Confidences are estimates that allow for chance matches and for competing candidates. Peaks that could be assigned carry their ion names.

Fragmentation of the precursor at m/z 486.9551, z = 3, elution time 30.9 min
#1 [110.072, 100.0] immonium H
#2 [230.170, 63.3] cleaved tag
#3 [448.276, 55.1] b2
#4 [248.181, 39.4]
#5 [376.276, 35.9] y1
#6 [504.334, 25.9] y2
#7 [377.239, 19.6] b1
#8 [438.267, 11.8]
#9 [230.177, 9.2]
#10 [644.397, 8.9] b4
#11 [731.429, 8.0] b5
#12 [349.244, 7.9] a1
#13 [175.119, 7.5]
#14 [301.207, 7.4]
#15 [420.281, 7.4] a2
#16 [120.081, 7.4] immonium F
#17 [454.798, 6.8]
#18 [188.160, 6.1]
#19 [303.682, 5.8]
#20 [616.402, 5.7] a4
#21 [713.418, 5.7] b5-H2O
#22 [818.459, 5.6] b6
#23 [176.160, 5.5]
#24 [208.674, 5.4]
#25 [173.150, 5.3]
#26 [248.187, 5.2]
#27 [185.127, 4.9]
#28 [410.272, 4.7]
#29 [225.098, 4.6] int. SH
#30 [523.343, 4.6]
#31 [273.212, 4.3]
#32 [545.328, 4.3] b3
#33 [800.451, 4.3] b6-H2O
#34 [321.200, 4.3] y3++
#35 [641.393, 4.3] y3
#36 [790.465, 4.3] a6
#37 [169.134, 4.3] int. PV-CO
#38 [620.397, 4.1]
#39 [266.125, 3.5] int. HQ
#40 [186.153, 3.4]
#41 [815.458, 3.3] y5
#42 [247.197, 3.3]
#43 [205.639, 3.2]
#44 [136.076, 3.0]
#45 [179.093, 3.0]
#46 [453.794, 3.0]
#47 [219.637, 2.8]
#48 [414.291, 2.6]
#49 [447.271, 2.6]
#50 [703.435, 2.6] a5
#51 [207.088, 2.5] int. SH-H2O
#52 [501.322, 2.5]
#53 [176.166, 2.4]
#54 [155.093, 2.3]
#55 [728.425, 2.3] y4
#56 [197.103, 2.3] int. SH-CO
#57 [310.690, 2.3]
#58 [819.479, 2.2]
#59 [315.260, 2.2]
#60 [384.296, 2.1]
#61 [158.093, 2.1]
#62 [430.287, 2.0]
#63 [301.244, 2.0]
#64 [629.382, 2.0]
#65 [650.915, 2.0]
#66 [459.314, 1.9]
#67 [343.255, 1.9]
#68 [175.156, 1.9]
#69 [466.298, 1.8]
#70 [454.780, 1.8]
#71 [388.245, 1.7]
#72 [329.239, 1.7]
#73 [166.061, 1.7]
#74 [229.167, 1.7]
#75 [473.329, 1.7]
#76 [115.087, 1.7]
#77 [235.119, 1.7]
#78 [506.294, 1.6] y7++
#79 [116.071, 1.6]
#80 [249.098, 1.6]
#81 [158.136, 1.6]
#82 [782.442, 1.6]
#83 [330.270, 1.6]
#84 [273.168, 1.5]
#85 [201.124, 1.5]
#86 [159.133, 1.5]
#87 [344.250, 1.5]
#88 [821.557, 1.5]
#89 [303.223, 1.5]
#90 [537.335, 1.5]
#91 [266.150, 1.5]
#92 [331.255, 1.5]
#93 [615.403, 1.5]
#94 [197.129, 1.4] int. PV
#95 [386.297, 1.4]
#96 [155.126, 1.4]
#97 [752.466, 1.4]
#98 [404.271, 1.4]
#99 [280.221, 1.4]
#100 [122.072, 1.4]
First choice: [TMT6plex]-FAPVSSHQK[TMT6plex] (prob. 99%)
PTMs: a TMT 6/10/11-plex tag on the N-terminus and a TMT 6/10/11-plex tag on K9 | Elemental formula: C61[13C]8H109N15[15N]2O17 | Mass error: +2.6 ppm | Share of listed intensity explained: 63% | Protein's organism: Homo sapiens | Order not shown by the fragments: none

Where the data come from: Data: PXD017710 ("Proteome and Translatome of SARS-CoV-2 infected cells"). The origin of the sample is Homo sapiens. Conditions of this sample: run type: fraction series; material: cells; fraction: 8. The digestion used trypsin. The fragmentation method was HCD, and the measurements were made on Q Exactive HF.